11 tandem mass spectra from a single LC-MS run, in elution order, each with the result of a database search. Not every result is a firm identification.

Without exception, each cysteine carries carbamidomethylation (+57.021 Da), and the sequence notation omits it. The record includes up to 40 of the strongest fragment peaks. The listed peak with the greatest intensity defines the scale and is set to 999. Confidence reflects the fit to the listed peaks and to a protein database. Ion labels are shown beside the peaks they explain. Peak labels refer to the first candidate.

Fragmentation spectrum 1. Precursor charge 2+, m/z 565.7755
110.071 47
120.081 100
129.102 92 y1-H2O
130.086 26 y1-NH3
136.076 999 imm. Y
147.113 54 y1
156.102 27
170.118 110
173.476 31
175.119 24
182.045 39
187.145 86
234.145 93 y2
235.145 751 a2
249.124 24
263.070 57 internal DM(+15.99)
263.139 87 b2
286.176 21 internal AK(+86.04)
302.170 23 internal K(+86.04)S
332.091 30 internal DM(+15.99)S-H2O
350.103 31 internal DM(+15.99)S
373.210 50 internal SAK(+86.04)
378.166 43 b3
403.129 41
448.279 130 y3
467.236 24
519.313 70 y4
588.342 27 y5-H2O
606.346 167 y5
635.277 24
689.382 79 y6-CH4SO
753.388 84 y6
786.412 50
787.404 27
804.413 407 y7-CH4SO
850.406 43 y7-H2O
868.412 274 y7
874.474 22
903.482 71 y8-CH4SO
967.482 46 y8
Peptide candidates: {"YVDM(+15.99)SAK(+86.04)SK": 0.90}
Measured neutral mass: 1129.536 Da

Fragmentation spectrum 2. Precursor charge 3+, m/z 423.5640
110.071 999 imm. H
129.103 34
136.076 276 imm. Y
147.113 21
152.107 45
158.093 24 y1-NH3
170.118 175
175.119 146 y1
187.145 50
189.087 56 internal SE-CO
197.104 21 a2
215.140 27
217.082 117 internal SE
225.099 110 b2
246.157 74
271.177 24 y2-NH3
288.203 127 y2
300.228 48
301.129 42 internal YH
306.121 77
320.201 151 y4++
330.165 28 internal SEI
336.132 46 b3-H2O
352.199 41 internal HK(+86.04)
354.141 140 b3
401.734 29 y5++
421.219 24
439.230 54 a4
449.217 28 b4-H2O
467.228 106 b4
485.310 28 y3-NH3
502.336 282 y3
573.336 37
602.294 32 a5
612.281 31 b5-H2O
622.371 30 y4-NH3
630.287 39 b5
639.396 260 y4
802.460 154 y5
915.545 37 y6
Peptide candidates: {"HSEIYHK(+86.04)LR": 0.90}
Measured neutral mass: 1267.670 Da

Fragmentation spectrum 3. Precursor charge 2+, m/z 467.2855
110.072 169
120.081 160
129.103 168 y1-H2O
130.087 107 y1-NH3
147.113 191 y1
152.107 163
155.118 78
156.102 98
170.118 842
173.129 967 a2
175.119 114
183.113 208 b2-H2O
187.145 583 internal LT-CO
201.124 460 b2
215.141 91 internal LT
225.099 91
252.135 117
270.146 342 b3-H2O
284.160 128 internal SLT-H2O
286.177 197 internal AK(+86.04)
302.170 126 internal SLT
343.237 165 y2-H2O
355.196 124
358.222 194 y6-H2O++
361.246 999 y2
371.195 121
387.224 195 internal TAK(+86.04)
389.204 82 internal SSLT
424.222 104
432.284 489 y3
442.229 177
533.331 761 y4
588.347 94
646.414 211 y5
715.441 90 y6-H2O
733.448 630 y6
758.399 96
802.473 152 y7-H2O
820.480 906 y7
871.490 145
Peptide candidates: {"ISSLTAK(+86.04)K": 0.90}
Measured neutral mass: 932.556 Da

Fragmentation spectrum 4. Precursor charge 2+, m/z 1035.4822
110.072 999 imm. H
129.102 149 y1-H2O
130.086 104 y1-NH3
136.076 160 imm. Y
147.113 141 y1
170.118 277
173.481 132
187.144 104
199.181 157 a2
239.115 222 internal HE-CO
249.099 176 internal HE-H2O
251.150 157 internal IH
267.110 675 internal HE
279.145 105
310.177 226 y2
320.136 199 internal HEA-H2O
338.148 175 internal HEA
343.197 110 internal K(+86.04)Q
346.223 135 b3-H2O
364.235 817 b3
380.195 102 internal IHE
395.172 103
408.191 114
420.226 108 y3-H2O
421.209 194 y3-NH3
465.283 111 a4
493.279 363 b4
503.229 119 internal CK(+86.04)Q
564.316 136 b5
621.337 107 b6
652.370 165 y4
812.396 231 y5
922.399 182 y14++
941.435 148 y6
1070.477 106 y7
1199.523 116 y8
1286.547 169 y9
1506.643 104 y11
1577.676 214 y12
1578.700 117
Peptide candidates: {"IIHEAGYSEEECK(+86.04)QYK": 0.90}
Measured neutral mass: 2068.950 Da

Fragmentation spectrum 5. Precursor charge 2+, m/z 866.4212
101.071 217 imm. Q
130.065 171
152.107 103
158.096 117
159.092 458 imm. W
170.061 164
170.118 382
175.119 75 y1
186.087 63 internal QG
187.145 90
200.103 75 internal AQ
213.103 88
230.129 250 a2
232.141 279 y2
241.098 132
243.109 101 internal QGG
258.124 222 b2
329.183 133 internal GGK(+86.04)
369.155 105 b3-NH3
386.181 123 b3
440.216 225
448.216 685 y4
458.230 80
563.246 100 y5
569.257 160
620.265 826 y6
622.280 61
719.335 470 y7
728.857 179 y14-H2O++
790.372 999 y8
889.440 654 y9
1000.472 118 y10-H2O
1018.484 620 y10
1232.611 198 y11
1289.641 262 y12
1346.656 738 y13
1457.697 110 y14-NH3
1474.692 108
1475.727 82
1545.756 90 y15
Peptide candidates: {"WAQGGK(+86.04)EVAVGDSEGR": 0.90}
Measured neutral mass: 1730.828 Da

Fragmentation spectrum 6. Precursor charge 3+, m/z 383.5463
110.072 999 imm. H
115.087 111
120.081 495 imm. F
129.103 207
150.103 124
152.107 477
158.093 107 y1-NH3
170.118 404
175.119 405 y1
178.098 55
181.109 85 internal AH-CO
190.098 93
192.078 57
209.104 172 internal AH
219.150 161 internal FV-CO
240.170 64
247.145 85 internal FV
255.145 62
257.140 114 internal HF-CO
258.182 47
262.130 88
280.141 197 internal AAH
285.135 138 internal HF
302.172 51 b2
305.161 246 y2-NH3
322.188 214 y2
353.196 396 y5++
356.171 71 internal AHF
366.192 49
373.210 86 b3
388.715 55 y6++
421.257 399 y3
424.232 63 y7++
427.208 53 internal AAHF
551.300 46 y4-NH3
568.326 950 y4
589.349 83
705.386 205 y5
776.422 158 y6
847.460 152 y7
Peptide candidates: {"SK(+86.04)AAHFVFR": 0.90}
Measured neutral mass: 1147.617 Da

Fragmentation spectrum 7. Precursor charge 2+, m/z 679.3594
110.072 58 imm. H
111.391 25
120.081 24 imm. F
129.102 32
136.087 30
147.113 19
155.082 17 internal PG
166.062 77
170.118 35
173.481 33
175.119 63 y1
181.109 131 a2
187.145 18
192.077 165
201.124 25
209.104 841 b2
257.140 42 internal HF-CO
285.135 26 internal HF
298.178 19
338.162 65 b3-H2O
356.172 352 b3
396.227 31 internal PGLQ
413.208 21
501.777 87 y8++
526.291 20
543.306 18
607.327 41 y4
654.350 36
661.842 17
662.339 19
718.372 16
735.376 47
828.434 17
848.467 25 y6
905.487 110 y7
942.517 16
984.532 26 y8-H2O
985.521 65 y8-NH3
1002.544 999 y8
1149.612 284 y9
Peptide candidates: {"AHFPGLQSK(+86.04)MR": 0.90}
Measured neutral mass: 1356.704 Da

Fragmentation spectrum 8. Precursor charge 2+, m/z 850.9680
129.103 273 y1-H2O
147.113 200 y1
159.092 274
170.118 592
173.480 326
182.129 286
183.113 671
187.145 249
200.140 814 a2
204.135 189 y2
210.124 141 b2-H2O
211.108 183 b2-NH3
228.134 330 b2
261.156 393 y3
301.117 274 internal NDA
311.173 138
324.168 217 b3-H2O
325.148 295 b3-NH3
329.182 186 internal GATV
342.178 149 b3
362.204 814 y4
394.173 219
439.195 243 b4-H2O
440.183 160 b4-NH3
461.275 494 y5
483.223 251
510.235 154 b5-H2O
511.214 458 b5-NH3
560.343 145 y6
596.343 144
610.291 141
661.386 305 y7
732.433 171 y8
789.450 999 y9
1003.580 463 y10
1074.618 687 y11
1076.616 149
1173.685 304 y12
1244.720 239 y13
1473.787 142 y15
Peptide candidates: {"QVNDAVAK(+86.04)GATVVTGGK": 0.90}
Measured neutral mass: 1699.921 Da

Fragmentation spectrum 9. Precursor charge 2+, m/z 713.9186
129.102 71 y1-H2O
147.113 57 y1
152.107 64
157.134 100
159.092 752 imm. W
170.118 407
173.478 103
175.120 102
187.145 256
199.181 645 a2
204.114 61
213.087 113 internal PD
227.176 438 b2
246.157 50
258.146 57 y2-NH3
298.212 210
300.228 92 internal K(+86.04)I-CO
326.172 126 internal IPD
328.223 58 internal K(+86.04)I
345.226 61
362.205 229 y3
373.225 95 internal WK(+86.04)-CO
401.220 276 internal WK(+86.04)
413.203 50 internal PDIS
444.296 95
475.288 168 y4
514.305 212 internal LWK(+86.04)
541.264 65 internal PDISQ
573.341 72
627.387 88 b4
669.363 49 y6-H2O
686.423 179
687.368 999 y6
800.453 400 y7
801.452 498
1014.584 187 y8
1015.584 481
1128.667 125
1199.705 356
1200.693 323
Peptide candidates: {"ILWK(+86.04)IPDISQK": 0.90}
Measured neutral mass: 1425.823 Da

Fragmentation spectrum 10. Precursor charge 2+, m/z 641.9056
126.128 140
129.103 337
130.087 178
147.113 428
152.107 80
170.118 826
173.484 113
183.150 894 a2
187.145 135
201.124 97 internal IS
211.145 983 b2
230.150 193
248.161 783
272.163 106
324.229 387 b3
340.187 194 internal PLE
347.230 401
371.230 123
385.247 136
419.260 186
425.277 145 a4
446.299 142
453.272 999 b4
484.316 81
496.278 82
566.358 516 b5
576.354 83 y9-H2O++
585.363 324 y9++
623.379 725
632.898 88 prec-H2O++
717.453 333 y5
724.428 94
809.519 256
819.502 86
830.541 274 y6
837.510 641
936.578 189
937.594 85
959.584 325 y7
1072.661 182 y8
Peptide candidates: {"IPLEISKLK(+86.04)R": 0.65, "IPLEISK(+86.04)LKR": 0.20}
Localization is not certain.
Measured neutral mass: 1281.797 Da

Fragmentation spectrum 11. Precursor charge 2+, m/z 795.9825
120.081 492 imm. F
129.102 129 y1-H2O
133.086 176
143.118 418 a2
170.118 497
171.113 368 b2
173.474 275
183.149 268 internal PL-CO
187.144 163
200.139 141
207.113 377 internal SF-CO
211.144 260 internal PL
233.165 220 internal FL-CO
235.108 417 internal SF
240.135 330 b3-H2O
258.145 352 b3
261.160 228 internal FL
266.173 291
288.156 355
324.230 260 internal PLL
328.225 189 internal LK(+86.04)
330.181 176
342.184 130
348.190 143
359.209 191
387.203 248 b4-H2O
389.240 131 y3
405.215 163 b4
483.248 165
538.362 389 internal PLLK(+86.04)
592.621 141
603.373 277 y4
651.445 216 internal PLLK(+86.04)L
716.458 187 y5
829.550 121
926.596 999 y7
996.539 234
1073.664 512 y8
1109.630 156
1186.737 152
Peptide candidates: {"GLSFLFPLLK(+86.04)LEK": 0.90}
Measured neutral mass: 1589.950 Da

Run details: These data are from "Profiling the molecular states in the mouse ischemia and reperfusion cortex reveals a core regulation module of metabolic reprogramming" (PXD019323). The sample comes from Mus musculus. Cleavage enzyme: trypsin. Mass spectrometer: Q Exactive Plus. Fragmentation method: HCD.